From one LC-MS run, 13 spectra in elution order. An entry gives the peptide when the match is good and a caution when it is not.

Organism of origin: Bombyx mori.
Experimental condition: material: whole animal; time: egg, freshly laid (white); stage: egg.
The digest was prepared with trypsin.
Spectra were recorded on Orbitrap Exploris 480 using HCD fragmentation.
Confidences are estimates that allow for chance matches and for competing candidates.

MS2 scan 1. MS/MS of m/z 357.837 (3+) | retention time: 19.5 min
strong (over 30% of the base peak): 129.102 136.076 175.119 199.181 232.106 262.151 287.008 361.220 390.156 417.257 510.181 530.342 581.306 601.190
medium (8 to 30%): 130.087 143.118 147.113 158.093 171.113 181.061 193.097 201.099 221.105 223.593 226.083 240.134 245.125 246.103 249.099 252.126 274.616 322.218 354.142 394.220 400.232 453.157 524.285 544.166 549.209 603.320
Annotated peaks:
ion	m/z
y1	175.119
y2	262.151
y3	361.220
y4	524.285
y5	581.306
b2	226.083
b3	354.142
b4^2	246.103
b5^2	274.616
y1-17	158.093
y2-17	245.125
immonium Y	136.076
Possible identities:
1. QD[-18.0106]QHGYVSR	0.85
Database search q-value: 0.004

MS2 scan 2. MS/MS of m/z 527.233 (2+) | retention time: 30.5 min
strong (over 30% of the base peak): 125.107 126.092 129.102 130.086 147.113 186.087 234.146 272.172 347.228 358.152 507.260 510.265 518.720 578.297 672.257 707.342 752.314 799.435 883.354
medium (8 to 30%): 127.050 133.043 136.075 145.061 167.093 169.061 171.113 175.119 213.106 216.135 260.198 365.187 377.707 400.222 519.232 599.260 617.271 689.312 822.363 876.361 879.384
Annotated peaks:
ion	m/z
y1	147.113
y2	234.146
y3	365.187
y6	752.314
y7	883.354
b1	171.113
y1-18	129.102
y1-17	130.086
y2-18	216.135
b5-17	672.257
parent-17^2	518.720
Possible identities:
1. [+42.0106]-KMEEEMSK	0.90
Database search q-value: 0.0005

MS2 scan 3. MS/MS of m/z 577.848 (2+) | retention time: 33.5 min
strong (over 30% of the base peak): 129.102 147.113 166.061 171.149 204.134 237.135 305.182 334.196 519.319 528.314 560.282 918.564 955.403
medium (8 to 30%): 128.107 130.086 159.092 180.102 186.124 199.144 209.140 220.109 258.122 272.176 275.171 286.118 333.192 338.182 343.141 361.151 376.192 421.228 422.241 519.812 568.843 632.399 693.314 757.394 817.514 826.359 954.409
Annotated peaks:
ion	m/z
y1	147.113
y2	204.134
y3	305.182
y5	519.319
y6	632.399
y7	817.514
y8	918.564
y9^2	528.314
b2	237.135
b3	338.182
y1-18	129.102
y1-17	130.086
y2-18	186.124
a2	209.140
parent-18^2	568.843
Possible identities:
1. VHTK[+57.0215]LTLTGK	0.90
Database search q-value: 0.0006

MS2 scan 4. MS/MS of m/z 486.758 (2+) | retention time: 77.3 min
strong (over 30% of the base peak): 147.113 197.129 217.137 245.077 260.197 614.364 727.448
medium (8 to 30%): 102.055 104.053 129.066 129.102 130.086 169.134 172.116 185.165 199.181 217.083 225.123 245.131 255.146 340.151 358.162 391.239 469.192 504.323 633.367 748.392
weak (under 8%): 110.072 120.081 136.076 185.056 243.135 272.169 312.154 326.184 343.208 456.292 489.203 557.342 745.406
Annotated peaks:
ion	m/z
y1	147.113
y2	260.197
y3	391.239
y4	504.323
y5	633.367
y6	748.392
b2	225.123
b3	340.151
b4	469.192
y1-18	129.102
y1-17	130.086
a2	197.129
a3	312.154
internal DE-28	217.083
internal LM-28	217.137
internal EL	243.135
internal DE	245.077
internal LM	245.131
internal IDE	358.162
internal DELM	489.203
immonium E	102.055
immonium M	104.053
Possible identities:
1. E[-18.0106]IDELMLK	0.55
2. EID[-18.0106]ELMLK	0.25
3. EIDE[-18.0106]LMLK	0.05
The site of the modification is ambiguous.

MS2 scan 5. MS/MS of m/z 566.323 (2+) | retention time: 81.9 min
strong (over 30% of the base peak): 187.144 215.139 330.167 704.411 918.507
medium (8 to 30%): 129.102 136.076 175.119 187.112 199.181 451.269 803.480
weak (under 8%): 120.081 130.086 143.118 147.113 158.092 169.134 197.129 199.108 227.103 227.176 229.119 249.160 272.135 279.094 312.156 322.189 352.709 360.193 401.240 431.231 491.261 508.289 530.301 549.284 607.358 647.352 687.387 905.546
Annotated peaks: no ion series assigned
Possible identities: unknown

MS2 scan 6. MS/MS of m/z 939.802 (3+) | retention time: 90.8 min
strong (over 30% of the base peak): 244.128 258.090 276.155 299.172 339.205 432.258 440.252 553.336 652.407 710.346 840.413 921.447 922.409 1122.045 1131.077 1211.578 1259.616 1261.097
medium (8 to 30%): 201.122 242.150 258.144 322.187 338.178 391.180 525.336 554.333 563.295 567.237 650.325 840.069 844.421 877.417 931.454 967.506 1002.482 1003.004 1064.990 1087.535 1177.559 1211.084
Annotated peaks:
ion	m/z
y2	276.155
y3	391.180
y19^2	1087.535
y20^2	1131.077
y21^2	1211.084
y22^2	1259.616
b3	299.172
y2-18	258.144
y4-17^2	244.128
internal GLA	242.150
y21^2 13C	1211.578
Possible identities:
1. IGQPC[+57.0215]SGLAYEHIC[+57.0215]GRPLGFVIDEK with an M+1 precursor	0.90
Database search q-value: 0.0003

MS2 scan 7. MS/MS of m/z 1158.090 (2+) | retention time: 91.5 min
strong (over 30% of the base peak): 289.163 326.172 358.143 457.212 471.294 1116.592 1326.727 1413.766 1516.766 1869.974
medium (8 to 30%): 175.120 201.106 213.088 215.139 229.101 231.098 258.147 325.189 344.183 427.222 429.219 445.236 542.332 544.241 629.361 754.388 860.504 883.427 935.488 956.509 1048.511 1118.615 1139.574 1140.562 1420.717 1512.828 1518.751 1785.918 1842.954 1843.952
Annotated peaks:
ion	m/z
y4	471.294
y5	542.332
y6	629.361
y11	1116.592
y13	1326.727
y14	1413.766
y15	1512.828
y18	1869.974
y18^2	935.488
b2	231.098
b3	344.183
b4	445.236
y2-17	258.147
b2-18	213.088
b3-18	326.172
b4-18	427.222
b8-18	883.427
internal PM-28	201.106
internal TL	215.139
internal PM	229.101
internal PVQ	325.189
internal PME	358.143
internal PMEV	457.212
internal PMEVS	544.241
Possible identities:
1. ETLTPMEVSPIPTTSTSAPVQK with an M+1 precursor	0.90
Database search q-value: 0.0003

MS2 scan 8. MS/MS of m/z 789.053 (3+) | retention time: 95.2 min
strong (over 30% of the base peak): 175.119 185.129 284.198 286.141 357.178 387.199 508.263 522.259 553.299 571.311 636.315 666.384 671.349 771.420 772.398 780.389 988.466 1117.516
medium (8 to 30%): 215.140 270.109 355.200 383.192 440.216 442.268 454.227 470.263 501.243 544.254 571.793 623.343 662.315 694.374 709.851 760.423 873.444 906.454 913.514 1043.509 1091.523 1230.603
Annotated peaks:
ion	m/z
y1	175.119
y3	387.199
y4	501.243
y6	671.349
y7	772.398
y8	873.444
y9	988.466
y10	1117.516
y11	1230.603
b3-18	270.109
b4-18	383.192
b5-18	454.227
internal PTS	286.141
internal APTS	357.178
internal LNPD	440.216
internal PTSYNV	662.315
Possible identities:
1. EGTIAPTSYNVIEDTTGLNPDR with an M+2 precursor	0.90
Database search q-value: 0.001

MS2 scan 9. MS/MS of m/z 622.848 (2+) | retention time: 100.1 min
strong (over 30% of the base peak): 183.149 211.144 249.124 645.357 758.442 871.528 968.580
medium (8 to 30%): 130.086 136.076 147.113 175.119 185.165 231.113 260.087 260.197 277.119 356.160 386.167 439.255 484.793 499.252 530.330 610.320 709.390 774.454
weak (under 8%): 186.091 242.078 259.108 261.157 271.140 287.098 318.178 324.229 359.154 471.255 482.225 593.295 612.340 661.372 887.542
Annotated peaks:
ion	m/z
y1	147.113
y2	260.197
y5	530.330
y6	645.357
y7	758.442
y8	871.528
y9	968.580
y9^2	484.793
b2	277.119
y1-17	130.086
b2-18	259.108
b3-18	356.160
a2	249.124
internal PI-28	183.149
internal PI	211.144
internal GNV	271.140
internal DGN	287.098
internal PIL	324.229
internal DGNV	386.167
internal PILD	439.255
internal PILDGN	610.320
Possible identities:
1. EFPILDGNVIK	0.75

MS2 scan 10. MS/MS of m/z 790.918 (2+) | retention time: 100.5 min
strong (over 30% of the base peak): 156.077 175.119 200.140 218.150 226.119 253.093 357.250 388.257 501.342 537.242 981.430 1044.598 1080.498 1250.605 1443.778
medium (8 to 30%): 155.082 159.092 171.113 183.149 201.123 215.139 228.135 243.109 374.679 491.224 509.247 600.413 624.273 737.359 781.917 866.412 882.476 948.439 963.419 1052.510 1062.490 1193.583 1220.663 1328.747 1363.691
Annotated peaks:
ion	m/z
y2	218.150
y4	388.257
y5	501.342
y6	600.413
y10	1044.598
y13	1328.747
y14	1443.778
b2	253.093
b5	537.242
b6	624.273
b7	737.359
b9	981.430
b10	1080.498
b11	1193.583
b12	1250.605
b13	1363.691
y2-18	200.140
y2-17	201.123
b9-18	963.419
b10-18	1062.490
a5	509.247
a10	1052.510
parent-18^2	781.917
internal IG	171.113
internal NI	228.135
Possible identities:
1. HN[+0.9840]GNISLEDVIGIAK	0.99
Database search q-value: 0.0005

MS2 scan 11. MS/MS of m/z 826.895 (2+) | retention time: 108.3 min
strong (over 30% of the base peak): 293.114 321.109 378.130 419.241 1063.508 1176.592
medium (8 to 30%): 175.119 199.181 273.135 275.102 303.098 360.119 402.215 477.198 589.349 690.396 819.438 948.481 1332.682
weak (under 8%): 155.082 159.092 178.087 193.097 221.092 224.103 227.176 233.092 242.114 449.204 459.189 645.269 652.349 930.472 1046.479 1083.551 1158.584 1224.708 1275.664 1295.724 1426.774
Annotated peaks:
ion	m/z
y1	175.119
y3	419.241
y5	589.349
y6	690.396
y7	819.438
y8	948.481
y9	1063.508
y10	1176.592
y11	1275.664
y12	1332.682
b2	321.109
b3	378.130
b4	477.198
y3-17	402.215
y8-18	930.472
y9-17	1046.479
y10-18	1158.584
b2-18	303.098
b3-18	360.119
b4-18	459.189
a2	293.114
a4	449.204
internal YG-28	193.097
internal YG	221.092
Possible identities:
1. [+42.0106]-DYGVLDEETGIPFR	0.65

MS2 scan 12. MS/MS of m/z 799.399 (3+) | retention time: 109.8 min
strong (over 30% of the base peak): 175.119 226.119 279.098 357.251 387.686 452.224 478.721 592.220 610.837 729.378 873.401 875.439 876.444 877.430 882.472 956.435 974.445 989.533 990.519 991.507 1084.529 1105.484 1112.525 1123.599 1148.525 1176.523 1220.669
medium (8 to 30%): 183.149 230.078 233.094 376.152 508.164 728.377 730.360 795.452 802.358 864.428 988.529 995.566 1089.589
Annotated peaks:
ion	m/z
y3	357.251
y7	882.472
y8	995.566
y11	1220.669
y11^2	610.837
b4	592.220
b6	802.358
b7	873.401
b8	974.445
b9	1105.484
b10	1176.523
b17^2	956.435
b8-18^2	478.721
b10-64	1112.525
a10	1148.525
internal QP	226.119
internal TM	233.094
Possible identities:
1. [+42.0106]-MRDM[+15.9949]PIATMAPGALSFYQPLK	0.50
2. [+42.0106]-M[+15.9949]RDMPIATMAPGALSFYQPLK	0.35
The site of the modification is ambiguous.

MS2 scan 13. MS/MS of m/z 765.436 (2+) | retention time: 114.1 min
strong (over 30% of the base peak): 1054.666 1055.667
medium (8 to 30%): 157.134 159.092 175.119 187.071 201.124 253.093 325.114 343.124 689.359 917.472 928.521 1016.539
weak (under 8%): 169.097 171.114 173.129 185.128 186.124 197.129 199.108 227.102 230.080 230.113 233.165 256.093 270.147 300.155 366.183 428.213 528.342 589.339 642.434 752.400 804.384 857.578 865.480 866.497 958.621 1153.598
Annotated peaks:
ion	m/z
y1	175.119
y5	642.434
y9	1054.666
b2	187.071
b3-18	256.093
b4-18	343.124
internal PTT	300.155
y9 13C	1055.667
Possible identities:
1. ADSSLPTTLLQILR with an M+2 precursor	0.70